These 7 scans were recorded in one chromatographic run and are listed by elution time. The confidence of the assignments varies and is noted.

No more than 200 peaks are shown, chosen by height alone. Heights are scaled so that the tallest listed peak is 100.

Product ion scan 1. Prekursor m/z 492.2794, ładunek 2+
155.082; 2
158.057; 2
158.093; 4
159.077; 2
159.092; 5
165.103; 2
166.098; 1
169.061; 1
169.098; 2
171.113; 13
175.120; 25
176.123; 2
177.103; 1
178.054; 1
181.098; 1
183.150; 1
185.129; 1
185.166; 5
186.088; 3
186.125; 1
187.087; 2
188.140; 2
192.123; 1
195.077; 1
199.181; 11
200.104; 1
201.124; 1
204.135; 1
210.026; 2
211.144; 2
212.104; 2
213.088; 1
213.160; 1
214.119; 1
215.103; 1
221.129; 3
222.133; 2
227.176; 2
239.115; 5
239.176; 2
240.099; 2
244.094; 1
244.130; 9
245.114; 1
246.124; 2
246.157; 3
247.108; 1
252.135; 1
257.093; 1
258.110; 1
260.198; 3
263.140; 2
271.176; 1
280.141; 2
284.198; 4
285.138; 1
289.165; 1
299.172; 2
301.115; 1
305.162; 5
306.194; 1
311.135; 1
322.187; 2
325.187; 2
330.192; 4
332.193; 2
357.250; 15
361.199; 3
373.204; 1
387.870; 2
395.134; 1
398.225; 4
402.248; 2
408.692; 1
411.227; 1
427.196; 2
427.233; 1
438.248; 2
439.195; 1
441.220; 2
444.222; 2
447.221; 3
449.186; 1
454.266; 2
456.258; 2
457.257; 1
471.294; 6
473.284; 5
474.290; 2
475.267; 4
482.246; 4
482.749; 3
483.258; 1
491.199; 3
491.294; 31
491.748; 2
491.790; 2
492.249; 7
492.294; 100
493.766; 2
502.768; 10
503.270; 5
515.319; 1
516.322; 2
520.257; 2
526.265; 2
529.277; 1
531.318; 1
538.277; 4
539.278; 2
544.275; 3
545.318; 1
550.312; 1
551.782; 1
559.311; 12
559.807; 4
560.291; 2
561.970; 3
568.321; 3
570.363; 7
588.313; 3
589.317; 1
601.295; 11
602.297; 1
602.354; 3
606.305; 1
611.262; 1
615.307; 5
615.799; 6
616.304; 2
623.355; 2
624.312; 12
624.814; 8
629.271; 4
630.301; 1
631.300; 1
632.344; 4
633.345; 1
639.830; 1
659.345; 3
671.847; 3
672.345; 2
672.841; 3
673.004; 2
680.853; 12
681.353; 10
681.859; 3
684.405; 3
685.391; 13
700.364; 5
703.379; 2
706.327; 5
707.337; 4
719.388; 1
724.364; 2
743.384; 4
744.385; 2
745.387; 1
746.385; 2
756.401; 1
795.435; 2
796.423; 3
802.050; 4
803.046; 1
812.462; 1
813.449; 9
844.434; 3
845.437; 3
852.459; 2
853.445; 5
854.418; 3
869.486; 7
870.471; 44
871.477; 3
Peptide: IGQN[Deamidated]VNPIK [firm, 98%]
Molecular formula: C43H74N12O14
Monoisotopic mass: 982.5447 Da
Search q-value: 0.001
Source protein: Photosystem I reaction center subunit II, chloroplastic (psaD, Q39615)
Fragment assignments: 171.113 b2 | 260.198 y2 | 271.176 a3 | 299.172 b3 | 301.115 GQN[Deamidated] internal | 325.187 NPI internal | 357.250 y3 | 454.266 y4-17 | 471.294 y4 | 570.363 y5 | 685.391 y6 | 724.364 b7 | 796.423 y7-17 | 813.449 y7 | 853.445 y8-17 | 870.471 y8 | 871.477 y8 iso1

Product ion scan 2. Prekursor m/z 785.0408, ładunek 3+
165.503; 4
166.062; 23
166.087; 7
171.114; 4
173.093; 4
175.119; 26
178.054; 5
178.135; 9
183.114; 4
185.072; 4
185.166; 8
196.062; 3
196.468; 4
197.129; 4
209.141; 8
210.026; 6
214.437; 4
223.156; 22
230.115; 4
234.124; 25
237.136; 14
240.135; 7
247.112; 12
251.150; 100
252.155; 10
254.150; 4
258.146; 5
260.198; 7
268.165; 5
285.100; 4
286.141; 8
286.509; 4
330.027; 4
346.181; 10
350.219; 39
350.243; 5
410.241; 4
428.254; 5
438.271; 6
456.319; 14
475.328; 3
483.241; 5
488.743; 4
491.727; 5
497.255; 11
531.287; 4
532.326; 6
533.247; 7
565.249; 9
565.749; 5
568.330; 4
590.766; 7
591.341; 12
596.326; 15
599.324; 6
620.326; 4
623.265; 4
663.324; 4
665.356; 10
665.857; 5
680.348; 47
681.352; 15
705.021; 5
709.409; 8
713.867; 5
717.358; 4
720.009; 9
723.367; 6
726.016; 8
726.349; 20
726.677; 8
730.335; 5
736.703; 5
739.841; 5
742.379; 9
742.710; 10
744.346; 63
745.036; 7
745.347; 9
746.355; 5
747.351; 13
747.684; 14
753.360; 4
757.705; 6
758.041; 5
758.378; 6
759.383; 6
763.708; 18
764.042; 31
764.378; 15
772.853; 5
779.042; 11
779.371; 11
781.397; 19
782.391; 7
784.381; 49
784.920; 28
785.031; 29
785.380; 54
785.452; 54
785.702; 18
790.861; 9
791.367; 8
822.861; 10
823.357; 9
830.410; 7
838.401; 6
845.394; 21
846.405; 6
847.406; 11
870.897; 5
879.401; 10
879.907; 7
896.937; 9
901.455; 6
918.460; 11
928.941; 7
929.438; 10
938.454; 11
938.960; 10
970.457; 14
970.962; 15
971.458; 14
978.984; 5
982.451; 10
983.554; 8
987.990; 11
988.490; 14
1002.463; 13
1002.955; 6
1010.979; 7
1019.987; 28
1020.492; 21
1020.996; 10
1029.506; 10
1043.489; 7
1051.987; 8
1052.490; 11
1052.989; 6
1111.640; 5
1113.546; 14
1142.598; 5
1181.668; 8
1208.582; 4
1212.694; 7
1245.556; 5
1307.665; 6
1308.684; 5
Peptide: LHVMVLGTLEDM[Dioxidation]HTPNM[Oxidation]GGPR [speculative, 25%]; LHVM[Oxidation]VLGTLEDM[Dioxidation]HTPNMGGPR [speculative, 5%]; LHVM[Oxidation]VLGTLEDMHTPNM[Dioxidation]GGPR [speculative, 5%]
The peaks do not settle the modification site.
Fragment assignments for the leading candidate: 175.119 y1 | 223.156 a2 | 251.150 b2 | 252.155 b2 iso1 | 350.219 b3 | 491.727 y9^2 | 533.247 y5 | 680.348 y7-64 | 681.352 y7-64 iso1 | 744.346 y7 | 745.347 y7 iso1 | 746.355 y7 iso2 | 747.351 y20^3 | 747.684 y20^3 iso1 | 763.708 prec-64^3 | 764.042 prec-64^3 iso1 | 764.378 prec-64^3 iso2 | 779.042 prec-18^3 | 779.371 prec-18^3 iso1 | 781.397 y8-64 | 845.394 y8 | 918.460 y9-64 | 982.451 y9 | 1019.987 y19-64^2 | 1020.492 y19-64^2 iso1 | 1020.996 y19-64^2 iso2 | 1051.987 y19^2 | 1052.490 y19^2 iso1 | 1052.989 y19^2 iso2

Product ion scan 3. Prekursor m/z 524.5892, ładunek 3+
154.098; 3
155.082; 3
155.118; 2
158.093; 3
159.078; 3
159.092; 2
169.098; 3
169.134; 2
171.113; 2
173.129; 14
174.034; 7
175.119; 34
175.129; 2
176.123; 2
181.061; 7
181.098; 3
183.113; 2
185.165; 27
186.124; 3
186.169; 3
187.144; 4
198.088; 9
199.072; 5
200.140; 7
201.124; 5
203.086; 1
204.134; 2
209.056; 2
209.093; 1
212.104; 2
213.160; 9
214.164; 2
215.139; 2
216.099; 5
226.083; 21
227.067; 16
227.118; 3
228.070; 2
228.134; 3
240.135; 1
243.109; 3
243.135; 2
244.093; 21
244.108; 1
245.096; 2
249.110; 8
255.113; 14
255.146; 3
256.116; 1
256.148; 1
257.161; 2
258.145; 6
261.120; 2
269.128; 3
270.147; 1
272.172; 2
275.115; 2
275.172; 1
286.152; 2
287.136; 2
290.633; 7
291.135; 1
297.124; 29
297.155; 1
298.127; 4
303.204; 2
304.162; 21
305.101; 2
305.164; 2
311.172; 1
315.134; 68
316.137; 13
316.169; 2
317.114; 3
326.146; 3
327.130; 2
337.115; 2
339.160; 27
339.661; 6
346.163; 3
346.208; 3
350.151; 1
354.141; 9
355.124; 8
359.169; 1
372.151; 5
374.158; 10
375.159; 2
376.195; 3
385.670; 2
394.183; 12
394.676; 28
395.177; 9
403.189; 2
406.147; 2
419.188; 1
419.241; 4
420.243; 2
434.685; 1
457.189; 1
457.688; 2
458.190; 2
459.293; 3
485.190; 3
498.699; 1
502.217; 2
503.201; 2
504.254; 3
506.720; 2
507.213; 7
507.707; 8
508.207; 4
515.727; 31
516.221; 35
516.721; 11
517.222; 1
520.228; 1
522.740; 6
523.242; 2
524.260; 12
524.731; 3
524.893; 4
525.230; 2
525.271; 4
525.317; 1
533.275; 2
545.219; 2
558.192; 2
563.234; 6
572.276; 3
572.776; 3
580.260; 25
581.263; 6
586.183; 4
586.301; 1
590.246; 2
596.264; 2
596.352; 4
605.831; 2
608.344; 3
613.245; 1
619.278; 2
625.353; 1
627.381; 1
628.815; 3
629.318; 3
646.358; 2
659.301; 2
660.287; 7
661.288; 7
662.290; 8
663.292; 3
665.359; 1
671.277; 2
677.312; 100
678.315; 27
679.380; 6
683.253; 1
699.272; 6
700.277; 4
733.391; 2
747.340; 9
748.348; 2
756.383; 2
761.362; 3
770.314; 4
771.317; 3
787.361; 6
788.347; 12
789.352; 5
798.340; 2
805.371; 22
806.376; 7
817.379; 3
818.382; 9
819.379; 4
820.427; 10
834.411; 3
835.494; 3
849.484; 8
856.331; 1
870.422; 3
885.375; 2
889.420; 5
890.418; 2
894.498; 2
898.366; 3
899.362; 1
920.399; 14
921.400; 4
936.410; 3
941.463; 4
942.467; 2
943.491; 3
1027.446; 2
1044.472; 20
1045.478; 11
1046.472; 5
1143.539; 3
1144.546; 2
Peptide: none found

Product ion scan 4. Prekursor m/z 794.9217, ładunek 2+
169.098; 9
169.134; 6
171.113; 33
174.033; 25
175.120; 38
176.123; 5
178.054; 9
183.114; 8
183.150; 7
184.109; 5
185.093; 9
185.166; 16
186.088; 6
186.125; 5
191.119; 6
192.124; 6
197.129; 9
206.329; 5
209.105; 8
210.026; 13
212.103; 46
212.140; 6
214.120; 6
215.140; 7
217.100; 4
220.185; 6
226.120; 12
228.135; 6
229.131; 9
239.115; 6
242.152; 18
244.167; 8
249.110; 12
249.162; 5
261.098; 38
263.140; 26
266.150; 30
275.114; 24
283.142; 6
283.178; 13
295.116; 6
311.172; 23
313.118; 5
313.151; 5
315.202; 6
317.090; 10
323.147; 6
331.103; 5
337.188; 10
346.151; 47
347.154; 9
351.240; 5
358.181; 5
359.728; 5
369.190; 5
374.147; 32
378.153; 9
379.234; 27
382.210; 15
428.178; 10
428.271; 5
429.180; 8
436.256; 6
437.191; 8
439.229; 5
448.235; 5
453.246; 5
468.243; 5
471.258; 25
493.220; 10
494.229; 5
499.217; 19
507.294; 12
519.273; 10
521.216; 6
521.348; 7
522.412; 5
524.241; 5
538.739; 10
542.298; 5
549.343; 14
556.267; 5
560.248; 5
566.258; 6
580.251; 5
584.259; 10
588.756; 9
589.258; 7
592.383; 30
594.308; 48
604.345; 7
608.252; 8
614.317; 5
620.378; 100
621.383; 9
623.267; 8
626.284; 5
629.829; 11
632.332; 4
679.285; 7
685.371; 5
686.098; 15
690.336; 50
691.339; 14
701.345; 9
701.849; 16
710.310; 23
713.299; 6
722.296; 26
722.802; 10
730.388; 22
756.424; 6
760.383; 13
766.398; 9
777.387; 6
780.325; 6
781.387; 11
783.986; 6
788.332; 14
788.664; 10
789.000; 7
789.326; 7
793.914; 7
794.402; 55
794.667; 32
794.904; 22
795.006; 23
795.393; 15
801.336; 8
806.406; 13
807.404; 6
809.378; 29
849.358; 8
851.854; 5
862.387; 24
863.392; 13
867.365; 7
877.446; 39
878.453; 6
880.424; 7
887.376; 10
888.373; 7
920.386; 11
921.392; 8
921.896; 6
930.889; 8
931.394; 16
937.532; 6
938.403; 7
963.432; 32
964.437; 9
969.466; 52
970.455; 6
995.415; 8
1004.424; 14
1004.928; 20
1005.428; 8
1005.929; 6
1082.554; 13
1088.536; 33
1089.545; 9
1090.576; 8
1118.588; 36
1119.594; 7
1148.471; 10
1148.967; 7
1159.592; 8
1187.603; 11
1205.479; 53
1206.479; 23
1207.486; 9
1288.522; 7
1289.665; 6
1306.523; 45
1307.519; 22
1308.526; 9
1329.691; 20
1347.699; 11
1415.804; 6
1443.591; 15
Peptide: GLAPPALPQSDAPNVAA [fair, 75%]
Fragment assignments: 171.113 b2 | 242.152 b3 | 436.256 b5 | 471.258 y5 | 507.294 b6 | 542.298 y6 | 592.383 a7 | 620.378 b7 | 621.383 b7 iso1 | 969.466 y10 | 1082.554 y11 | 1118.588 b12 | 1119.594 b12 iso1 | 1329.691 b14 | 1347.699 y14

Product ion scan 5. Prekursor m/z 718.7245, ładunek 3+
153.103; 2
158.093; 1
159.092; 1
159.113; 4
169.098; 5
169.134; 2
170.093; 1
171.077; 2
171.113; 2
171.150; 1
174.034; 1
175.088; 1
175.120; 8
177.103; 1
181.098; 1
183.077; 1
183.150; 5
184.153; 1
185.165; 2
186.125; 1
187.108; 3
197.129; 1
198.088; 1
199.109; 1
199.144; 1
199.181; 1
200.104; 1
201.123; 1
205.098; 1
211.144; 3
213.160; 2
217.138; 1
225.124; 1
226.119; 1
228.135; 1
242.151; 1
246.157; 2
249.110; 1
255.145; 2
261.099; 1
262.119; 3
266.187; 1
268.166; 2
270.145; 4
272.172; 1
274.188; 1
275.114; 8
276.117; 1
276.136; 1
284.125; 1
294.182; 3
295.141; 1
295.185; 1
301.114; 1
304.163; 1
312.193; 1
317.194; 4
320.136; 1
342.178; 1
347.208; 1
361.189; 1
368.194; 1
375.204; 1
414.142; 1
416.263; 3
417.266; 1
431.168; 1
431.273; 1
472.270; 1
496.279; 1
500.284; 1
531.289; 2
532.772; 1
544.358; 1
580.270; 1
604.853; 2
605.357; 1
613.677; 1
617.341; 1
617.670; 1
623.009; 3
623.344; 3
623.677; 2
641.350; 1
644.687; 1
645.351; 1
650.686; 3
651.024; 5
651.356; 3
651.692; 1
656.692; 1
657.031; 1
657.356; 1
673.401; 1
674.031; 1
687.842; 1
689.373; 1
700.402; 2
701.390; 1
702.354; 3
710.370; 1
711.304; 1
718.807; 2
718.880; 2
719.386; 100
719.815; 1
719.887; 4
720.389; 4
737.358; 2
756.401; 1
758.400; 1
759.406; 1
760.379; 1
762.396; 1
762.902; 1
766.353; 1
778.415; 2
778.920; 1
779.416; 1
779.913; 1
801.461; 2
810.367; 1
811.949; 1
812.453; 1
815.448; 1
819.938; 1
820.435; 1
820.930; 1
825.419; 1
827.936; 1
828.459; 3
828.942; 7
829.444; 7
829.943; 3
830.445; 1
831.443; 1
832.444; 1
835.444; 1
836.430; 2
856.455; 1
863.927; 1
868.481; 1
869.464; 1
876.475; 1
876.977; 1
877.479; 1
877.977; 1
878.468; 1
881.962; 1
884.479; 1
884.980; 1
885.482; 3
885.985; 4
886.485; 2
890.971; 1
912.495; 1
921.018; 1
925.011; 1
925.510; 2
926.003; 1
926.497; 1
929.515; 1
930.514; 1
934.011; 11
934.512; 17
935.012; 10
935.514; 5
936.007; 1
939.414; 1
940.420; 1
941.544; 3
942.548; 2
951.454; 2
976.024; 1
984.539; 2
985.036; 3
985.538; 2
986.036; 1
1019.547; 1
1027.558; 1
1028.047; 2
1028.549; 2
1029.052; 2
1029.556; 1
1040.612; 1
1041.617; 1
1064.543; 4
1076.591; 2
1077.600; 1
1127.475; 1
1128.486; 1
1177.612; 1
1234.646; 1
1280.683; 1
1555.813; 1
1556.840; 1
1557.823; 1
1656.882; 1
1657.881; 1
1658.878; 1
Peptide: VSTPLTKVVIMNDKD[Dehydrated]DVAAR [fair, 75%]; VSTPLTKVVIMND[Dehydrated]KDDVAAR [speculative, 5%]
The peaks do not settle the modification site.
Source protein: Rhodanese domain-containing protein (CHLRE_05g247450v5, A0A2K3DS48)
Fragment assignments for the leading candidate: 158.093 y1-17 | 159.113 a2 | 169.098 b2-18 | 175.120 y1 | 187.108 b2 | 242.151 VAA internal | 246.157 y2 | 270.145 b3-18 | 294.182 TPL-18 internal | 295.185 TPL-18 internal iso1 | 312.193 TPL internal | 317.194 y3 | 416.263 y4 | 417.266 y4 iso1 | 531.289 y5 | 623.009 y17^3 | 623.344 y17^3 iso1 | 623.677 y17^3 iso2 | 656.692 y18^3 | 657.031 y18^3 iso1 | 756.401 y7 | 778.415 y14^2 | 778.920 y14^2 iso1 | 779.416 y14^2 iso2 | 779.913 y14^2 iso3 | 819.938 y15-18^2 | 820.435 y15-17^2 | 820.930 y15-17^2 iso1 | 828.942 y15^2 | 829.444 y15^2 iso1 | 829.943 y15^2 iso2 | 830.445 y15^2 iso3 | 876.475 y16-18^2 | 876.977 y16-17^2 | 877.479 y16-17^2 iso1 | 877.977 y16-17^2 iso2 | 885.482 y16^2 | 885.985 y16^2 iso1 | 886.485 y16^2 iso2 | 925.011 y17-18^2 | 934.011 y17^2 | 934.512 y17^2 iso1 | 935.012 y17^2 iso2 | 935.514 y17^2 iso3 | 976.024 y18-17^2 | 984.539 y18^2 | 985.036 y18^2 iso1 | 985.538 y18^2 iso2 | 986.036 y18^2 iso3 | 1019.547 y19-17^2 | 1028.047 y19^2 | 1028.549 y19^2 iso1 | 1029.052 y19^2 iso2 | 1029.556 y19^2 iso3 | 1656.882 y15 | 1657.881 y15 iso1 | 1658.878 y15 iso2

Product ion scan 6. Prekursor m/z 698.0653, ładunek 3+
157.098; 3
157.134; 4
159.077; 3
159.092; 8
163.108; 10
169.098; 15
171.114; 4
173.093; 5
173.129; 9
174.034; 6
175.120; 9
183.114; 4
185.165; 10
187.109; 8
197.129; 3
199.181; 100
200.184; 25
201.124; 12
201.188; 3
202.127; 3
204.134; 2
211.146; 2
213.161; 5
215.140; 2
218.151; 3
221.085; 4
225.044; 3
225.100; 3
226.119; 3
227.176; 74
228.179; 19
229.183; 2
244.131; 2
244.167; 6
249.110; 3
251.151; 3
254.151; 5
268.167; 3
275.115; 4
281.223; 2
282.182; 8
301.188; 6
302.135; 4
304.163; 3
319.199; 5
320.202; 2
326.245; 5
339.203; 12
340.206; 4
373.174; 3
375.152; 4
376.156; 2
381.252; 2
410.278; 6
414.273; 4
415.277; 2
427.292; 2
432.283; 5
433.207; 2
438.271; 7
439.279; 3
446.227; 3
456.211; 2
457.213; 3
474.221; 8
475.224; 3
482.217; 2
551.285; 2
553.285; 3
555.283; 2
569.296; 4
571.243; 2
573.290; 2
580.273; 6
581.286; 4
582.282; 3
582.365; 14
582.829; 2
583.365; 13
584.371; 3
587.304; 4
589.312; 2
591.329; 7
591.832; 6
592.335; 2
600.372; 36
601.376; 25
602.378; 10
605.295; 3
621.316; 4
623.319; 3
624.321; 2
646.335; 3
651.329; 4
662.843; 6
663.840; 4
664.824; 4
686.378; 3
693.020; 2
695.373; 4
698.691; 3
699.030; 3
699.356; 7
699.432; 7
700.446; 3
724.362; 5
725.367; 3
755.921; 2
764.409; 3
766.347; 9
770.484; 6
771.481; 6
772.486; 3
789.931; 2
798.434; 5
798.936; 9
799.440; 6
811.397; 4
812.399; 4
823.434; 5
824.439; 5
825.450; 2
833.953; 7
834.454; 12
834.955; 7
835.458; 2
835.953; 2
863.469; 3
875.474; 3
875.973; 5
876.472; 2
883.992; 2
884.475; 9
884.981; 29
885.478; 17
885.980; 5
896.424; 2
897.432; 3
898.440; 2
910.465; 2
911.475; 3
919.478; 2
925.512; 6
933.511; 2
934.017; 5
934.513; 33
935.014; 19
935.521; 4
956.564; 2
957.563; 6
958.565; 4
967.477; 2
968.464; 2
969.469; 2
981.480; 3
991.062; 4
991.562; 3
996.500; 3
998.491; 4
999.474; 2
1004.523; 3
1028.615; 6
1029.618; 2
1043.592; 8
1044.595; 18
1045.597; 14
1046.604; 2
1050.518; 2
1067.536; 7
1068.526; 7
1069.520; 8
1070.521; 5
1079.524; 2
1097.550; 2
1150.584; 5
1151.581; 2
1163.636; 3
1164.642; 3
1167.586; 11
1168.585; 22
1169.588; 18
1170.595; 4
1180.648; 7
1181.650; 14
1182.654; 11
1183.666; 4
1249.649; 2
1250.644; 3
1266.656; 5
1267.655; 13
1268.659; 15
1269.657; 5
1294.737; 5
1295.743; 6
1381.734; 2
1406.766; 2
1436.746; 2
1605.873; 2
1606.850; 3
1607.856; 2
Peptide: unidentified

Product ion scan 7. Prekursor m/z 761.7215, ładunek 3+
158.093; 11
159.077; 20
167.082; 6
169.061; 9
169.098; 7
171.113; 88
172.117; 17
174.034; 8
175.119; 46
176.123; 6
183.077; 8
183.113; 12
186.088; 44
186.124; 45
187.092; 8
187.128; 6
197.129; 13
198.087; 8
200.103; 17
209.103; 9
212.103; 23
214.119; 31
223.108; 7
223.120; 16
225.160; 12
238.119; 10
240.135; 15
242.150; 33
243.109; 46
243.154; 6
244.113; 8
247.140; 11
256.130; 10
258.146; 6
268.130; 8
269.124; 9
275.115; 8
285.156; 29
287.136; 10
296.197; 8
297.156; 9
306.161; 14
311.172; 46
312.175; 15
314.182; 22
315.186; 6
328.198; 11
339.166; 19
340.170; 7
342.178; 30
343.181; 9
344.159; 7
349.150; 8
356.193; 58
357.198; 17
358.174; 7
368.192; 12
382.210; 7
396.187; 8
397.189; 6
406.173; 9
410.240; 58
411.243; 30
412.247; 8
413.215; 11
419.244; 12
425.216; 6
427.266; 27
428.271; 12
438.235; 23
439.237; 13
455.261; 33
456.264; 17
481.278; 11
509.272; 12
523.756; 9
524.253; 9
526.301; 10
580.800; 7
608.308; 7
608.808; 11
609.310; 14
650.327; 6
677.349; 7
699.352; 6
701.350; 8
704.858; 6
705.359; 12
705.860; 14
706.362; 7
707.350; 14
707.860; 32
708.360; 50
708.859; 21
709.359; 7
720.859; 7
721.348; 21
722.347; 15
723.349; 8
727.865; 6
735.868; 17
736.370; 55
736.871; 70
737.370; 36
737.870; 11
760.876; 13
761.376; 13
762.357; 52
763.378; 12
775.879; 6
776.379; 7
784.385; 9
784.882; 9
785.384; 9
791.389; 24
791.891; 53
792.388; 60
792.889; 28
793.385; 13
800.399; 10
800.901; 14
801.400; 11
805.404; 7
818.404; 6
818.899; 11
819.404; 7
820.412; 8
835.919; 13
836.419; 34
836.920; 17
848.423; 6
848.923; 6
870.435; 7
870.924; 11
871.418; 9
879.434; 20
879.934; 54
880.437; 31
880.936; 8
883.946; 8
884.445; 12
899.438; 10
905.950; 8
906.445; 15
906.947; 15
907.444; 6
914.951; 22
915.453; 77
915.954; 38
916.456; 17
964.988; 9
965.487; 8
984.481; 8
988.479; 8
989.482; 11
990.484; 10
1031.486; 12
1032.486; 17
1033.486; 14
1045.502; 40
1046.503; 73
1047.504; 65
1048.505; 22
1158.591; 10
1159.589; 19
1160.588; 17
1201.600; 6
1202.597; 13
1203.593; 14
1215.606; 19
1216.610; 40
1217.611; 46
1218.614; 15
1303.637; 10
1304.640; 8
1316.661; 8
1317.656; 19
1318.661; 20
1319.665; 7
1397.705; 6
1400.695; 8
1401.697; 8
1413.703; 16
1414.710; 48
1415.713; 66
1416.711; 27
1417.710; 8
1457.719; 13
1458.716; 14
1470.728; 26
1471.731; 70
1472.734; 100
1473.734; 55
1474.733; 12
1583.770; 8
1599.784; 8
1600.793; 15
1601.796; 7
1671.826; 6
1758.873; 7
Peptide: no reliable match

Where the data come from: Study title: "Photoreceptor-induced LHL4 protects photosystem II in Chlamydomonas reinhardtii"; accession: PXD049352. The biological source of the sample is Chlamydomonas reinhardtii. The proteins had been digested by trypsin. Spectra were acquired on Orbitrap Exploris 480.